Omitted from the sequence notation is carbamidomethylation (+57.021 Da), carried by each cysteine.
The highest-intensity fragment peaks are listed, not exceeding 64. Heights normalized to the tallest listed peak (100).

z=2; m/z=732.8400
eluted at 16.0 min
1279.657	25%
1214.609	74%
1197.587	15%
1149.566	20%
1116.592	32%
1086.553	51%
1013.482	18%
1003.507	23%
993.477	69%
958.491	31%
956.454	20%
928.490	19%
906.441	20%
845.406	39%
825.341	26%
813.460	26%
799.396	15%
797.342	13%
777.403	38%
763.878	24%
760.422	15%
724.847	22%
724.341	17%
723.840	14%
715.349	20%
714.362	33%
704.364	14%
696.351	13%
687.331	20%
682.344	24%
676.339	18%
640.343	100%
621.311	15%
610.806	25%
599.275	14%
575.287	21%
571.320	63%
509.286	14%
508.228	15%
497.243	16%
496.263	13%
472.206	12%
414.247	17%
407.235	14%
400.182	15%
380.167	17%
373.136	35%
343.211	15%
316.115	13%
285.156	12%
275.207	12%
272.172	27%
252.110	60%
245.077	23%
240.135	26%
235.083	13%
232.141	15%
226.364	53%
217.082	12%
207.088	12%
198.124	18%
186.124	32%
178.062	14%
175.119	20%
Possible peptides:
1) DEAGVSEHPEAPAR [very high, 99%]
Modifications: none
Monoisotopic mass: 1463.6641 Da
Mass error: +0.9 ppm
Bond coverage: 10 of 13
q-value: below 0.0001
Protein match: Rho guanine nucleotide exchange factor 5 (ARHGEF5, Q12774)
Protein's organism: Homo sapiens
Neutral mass: 1463.665 Da
Order not shown by the fragments: D1-E2, P9-E10, P12-A13
Peak identities: 175.119 y1, 343.211 y3, 414.247 y4, 640.343 y6, 777.403 y7, 906.441 y8, 993.477 y9, 497.243 y9^2, 1149.566 y11, 575.287 y11^2, 610.806 y12^2, 245.077 b2, 316.115 b3, 373.136 b4, 472.206 b5, 825.341 b8, 217.082 a2, 797.342 a8, 723.840 parent-18^2, 240.135 int(APA), 724.341 parent-18^2 13C, 724.847 parent-18^2 13C2

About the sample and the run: The sample under study is from Homo sapiens. The sample: strain: MCF7; material: cells; extract: pan-14-3-3 immunoprecipitation. Cleavage enzyme: trypsin. These are HCD spectra acquired on Orbitrap Exploris 480.